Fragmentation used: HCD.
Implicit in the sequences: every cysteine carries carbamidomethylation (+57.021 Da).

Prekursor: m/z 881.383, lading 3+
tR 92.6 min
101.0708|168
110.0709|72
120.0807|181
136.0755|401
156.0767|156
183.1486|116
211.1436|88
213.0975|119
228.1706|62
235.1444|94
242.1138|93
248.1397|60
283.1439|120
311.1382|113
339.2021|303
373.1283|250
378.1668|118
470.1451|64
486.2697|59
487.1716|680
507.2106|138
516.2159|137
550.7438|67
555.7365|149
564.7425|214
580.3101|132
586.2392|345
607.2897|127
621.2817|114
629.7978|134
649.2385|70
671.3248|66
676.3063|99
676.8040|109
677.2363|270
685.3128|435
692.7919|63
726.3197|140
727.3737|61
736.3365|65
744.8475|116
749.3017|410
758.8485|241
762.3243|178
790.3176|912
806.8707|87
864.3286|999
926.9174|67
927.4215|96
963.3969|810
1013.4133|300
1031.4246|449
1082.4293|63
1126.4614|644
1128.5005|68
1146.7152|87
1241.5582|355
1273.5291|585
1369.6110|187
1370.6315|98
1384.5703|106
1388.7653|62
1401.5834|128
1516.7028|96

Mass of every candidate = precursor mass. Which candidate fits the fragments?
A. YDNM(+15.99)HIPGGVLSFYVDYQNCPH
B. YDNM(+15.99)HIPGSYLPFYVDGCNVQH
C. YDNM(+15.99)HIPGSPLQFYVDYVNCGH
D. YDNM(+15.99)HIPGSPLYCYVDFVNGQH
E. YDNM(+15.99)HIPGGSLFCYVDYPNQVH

YDNM(+15.99)HIPGSPLQFYVDYVNCGH, choice C. Matched ions (b and y): 6 for A, 6 for B, 22 for C, 10 for D and 4 for E.

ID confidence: 99%
Ions assigned:
- y1 +H, 156.0767
- y2 +G, 213.0975
- y3 +C, 373.1283
- y4 +N, 487.1716
- y5 +V, 586.2392
- y6 +Y, 749.3017
- y7 +D, 864.3286
- y8 +V, 963.3969
- y9 +Y, 1126.4614
- y10 +F, 1273.5291
- y11 +Q, 1401.5834
- y16++, 926.9174
- b5, 677.2363
- b6 +I, 790.3176
- b9 +PGS, 1031.4246
- b9++, 516.2159
- b10++ +P, 564.7425
- b11 +L, 1241.5582
- b11++, 621.2817
- b12 +Q, 1369.6110
- b12++, 685.3128
- b13++ +F, 758.8485
- y4-NH3, 470.1451
- y11-NH3, 1384.5703
- b6-CH4SO, 726.3197
- b9-H2O, 1013.4133
- b9-H2O++, 507.2106
- b10-H2O++, 555.7365
- b12-H2O++, 676.3063
- b12-NH3++, 676.8040
- a5, 649.2385
- a6, 762.3243
- int. IP-CO, 183.1486
- int. IP, 211.1436
- int. PGS, 242.1138
- int. FY-CO, 283.1439
- int. FY, 311.1382
- int. PLQ, 339.2021
- int. YVD, 378.1668
- int. PLQF, 486.2697
- int. PGSPLQ, 580.3101
- Imm-Q, 101.0708
- Imm-H, 110.0709
- Imm-F, 120.0807
- Imm-Y, 136.0755
- y16++ isotope, 927.4215